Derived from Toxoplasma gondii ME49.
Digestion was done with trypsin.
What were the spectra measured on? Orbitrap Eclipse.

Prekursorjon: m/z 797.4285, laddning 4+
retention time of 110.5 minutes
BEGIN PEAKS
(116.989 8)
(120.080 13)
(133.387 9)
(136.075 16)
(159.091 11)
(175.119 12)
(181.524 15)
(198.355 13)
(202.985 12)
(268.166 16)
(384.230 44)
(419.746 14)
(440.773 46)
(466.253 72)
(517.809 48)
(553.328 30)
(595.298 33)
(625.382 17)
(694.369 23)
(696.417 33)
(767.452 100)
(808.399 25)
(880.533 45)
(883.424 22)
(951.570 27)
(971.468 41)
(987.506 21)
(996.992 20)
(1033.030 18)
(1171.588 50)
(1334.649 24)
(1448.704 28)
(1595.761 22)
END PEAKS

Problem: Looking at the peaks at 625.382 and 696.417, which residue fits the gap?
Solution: For a gap of 71.035, the match is alanine (A), with residue mass 71.037.

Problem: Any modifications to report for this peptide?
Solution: Modifications to report: none.

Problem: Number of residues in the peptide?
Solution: 32 residues.

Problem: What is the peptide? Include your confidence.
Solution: RLGGLGAAALATAAGGIGLFNYSLYNVEPGHR (confidence 99%)

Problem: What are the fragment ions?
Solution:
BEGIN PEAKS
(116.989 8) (?)
(120.080 13) (imm F)
(133.387 9) (?)
(136.075 16) (imm Y)
(159.091 11) (?)
(175.119 12) (y(1))
(181.524 15) (?)
(198.355 13) (?)
(202.985 12) (?)
(268.166 16) (?)
(384.230 44) (b(4))
(419.746 14) (?)
(440.773 46) (b(10) 2+)
(466.253 72) (y(4))
(517.809 48) (b(12)-H2O 2+)
(553.328 30) (b(13)-H2O 2+)
(595.298 33) (y(5))
(625.382 17) (b(7))
(694.369 23) (y(6))
(696.417 33) (b(8))
(767.452 100) (b(9))
(808.399 25) (y(7))
(880.533 45) (b(10))
(883.424 22) (y(15) 2+)
(951.570 27) (b(11))
(971.468 41) (y(8))
(987.506 21) (?)
(996.992 20) (y(18) 2+)
(1033.030 18) (?)
(1171.588 50) (y(10))
(1334.649 24) (y(11))
(1448.704 28) (y(12))
(1595.761 22) (y(13))
END PEAKS